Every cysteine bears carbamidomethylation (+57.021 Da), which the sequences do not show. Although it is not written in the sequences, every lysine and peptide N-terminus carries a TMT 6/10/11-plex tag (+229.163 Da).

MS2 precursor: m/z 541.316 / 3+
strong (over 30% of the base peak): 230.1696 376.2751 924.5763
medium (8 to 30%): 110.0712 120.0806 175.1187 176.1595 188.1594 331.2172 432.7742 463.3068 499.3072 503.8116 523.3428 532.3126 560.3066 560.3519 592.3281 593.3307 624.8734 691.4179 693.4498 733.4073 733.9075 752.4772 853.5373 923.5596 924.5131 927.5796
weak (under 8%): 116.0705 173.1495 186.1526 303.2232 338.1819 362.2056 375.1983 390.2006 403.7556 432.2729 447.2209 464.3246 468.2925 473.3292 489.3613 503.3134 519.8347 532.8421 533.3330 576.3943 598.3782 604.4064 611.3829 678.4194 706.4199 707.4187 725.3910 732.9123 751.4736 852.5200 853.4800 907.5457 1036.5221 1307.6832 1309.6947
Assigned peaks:
- 120.0806: imm. F
- 175.1187: y1
- 230.1696: tag ion
- 375.1983: y3
- 432.2729: b3²⁺
- 503.3134: b5²⁺
Candidate peptides:
  KFEAALEAER | 90%
Monoisotopic mass: 1620.9241 Da | Matched intensity: 23% | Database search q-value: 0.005 | Protein match: Eukaryotic translation initiation factor 3 subunit A (eIF3a, Q9VN25) | Taxon: Drosophila melanogaster | Order not fixed by the main ion series: K1-E3, L6-E7, A8-E9

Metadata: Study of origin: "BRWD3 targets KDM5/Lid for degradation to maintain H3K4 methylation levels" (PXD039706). Sample origin: Drosophila melanogaster. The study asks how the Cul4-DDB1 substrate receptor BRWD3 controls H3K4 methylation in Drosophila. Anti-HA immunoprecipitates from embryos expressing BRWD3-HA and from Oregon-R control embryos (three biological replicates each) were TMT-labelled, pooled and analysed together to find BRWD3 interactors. Recorded for this sample: material: embryos; time: 18-24 h after egg laying; extract: anti-HA immunoprecipitation; mixed conditions: BRWD3-HA IP and Oregon-R control IP, 3 replicates each. Cleaved with trypsin. Setup: Orbitrap Fusion, HCD.